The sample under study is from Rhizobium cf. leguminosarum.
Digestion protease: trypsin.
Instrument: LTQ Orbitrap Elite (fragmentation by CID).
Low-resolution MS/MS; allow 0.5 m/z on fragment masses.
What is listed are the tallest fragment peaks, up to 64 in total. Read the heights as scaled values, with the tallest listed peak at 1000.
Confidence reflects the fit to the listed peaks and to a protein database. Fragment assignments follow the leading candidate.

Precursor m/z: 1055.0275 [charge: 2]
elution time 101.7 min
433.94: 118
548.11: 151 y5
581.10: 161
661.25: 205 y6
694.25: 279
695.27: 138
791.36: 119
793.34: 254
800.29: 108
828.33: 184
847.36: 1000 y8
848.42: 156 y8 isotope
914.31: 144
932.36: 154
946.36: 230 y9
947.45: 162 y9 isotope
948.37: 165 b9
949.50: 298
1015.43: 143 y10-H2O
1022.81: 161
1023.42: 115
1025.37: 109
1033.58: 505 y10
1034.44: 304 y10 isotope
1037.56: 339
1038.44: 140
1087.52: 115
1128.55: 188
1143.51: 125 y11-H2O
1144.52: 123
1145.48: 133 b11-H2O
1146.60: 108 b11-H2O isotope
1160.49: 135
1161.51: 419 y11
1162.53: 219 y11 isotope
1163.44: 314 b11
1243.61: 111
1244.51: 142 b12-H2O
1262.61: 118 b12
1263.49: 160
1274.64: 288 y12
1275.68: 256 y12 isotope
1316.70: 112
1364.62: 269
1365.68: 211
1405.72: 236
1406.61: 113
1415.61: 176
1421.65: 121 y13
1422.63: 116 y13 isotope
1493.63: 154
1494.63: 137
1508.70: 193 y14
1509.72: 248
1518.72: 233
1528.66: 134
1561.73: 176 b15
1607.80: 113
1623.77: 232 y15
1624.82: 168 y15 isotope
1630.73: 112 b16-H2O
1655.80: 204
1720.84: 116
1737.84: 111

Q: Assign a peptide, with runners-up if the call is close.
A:
1) NSGNIDSFLQSVGELSNTVK (near certain, 98%)

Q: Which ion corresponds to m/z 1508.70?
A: m/z 1508.70 = y14; the last 14 residues (SFLQSVGELSNTVK), charge 1+.

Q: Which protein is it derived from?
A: MCE family protein (A4U53_18750, A0A179BU86, Rhizobium leguminosarum), residues 192 to 211; number of other genes with the same peptide: 1.

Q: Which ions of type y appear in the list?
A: y5, y6, y8, y9, y10, y11, y12, y13, y14 and y15.